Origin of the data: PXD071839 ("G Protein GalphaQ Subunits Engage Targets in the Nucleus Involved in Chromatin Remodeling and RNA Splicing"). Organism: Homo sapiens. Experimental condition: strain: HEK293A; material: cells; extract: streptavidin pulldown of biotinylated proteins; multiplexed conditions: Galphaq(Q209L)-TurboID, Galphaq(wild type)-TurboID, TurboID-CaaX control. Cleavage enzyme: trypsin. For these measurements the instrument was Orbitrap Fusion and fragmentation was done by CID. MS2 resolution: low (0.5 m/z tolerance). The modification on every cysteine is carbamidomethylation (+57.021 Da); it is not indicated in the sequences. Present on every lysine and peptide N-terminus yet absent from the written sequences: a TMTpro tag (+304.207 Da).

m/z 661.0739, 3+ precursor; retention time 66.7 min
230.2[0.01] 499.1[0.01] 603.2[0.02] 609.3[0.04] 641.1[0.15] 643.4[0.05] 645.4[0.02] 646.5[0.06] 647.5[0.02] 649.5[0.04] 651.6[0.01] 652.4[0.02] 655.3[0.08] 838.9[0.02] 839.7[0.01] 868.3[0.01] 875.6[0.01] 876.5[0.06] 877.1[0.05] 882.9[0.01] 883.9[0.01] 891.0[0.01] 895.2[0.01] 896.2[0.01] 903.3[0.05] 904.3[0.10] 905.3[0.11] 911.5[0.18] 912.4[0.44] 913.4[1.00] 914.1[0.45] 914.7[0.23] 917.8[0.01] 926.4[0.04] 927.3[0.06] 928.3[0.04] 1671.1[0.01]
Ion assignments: y3-H2O 646.5, p-H2O^3 655.3, b9^2 904.3
ID: TKGTSSFGKR
How sure: fairly confident
Other contenders: none
Modified residues: only the fixed ones; Formula: C69[13C]21H152N18[15N]6O24; Matched intensity: 7%; Bond coverage: 1 of 9; Source protein: Large ribosomal subunit protein eL37 (RPL37, P61927); Protein positions: 2-11; Taxon: Homo sapiens; Observed mass: 1980.200 Da; Residues the ladder does not order: T1-K9